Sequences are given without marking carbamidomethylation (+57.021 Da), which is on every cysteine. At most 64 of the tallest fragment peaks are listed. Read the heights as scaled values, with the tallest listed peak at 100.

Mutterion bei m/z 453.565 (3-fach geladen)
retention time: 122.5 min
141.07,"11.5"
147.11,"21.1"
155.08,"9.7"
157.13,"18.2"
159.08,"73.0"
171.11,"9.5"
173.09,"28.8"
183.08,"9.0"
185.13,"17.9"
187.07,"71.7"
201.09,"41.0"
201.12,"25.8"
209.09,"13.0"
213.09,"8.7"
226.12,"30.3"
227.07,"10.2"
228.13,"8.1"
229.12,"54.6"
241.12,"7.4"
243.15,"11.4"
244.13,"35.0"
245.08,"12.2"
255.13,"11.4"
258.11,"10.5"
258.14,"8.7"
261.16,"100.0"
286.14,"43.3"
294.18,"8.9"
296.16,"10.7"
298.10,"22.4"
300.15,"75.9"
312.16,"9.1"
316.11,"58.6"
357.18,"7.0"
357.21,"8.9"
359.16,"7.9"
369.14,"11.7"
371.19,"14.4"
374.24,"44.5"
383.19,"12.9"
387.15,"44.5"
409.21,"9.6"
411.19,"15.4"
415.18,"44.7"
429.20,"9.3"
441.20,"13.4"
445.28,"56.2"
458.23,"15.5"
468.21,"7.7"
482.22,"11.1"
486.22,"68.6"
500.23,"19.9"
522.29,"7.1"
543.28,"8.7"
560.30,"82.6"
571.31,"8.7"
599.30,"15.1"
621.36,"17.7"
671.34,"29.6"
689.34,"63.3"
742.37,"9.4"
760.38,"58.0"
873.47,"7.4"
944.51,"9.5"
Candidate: DAVEALAEDALNK
Confidence: secure
Calculated monoisotopic mass: 1357.6725 Da; Explained intensity: 84%; Cleavages seen: 11 of 12; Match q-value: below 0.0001; Residues whose order the peaks leave open: D1-A2
Interpreted peaks: 147.11 is y1 | 261.16 is y2 | 374.24 is y3 | 445.28 is y4 | 560.30 is y5 | 689.34 is y6 | 760.38 is y7 | 873.47 is y8 | 944.51 is y9 | 187.07 is b2 | 286.14 is b3 | 415.18 is b4 | 486.22 is b5 | 599.30 is b6 | 243.15 is y2-H2O | 244.13 is y2-NH3 | 357.21 is y3-NH3 | 543.28 is y5-NH3 | 671.34 is y6-H2O | 742.37 is y7-H2O | 468.21 is b5-H2O | 159.08 is a2 | 258.14 is a3 | 458.23 is a5 | 571.31 is a6 | 157.13 is internal AL-CO | 171.11 is internal AV | 173.09 is internal EA-CO | 183.08 is internal EA-H2O | 185.13 is internal AL | 201.09 is internal EA | 201.12 is internal VE-CO | 227.07 is internal ED-H2O | 228.13 is internal LN | 229.12 is internal VE | 245.08 is internal ED | 298.10 is internal AED-H2O | 300.15 is internal AVE | 316.11 is internal AED | 371.19 is internal AVEA | 387.15 is internal AEDA | 429.20 is internal LAED

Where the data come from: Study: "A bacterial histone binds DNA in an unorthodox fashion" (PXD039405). The sample: organism: Bdellovibrio bacteriovorus; material: cells; extract: whole cell extract; method: Q Exactive, HCD, 120 min gradient. Digested with trypsin. The method of fragmentation was HCD.